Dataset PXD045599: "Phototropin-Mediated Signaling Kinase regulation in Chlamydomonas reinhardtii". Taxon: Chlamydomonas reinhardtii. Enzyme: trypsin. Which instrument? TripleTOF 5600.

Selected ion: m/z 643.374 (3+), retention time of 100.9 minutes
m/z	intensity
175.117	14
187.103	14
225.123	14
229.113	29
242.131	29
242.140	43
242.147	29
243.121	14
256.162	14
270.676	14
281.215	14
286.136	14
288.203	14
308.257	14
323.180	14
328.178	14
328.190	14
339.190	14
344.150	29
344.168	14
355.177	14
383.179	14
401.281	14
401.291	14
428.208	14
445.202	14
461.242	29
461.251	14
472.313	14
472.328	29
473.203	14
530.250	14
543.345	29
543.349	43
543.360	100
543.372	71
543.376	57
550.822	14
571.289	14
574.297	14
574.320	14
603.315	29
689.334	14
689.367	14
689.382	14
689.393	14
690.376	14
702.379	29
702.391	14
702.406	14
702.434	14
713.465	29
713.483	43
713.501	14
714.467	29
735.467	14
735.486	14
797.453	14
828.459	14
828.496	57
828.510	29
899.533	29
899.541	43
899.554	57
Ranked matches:
- IQPTYVLDVADAVAALLR (confidence 99%)
Modifications: none | Monoisotopic mass: 1927.0779 Da | Backbone bonds with an ion: 11 of 17 | Protein match: Putative NADH:ubiquinone oxidoreductase 39 kDa subunit (CHLRE_10g434450v5, Q6V506) | Organism: Chlamydomonas reinhardtii | Neutral mass: 1927.100 Da
Fragment matches: y1 at 175.117, b2-NH3 at 225.123, b2 at 242.147, y2 at 288.203, internal-VLD at 328.190, y3 at 401.291, internal-PTYV at 461.242, y4 at 472.328, y5 at 543.360, internal-PTYVL at 574.320, b5 at 603.315, b6 at 702.379, y7 at 713.465, b7-H2O at 797.453, y8 at 828.496, y9 at 899.533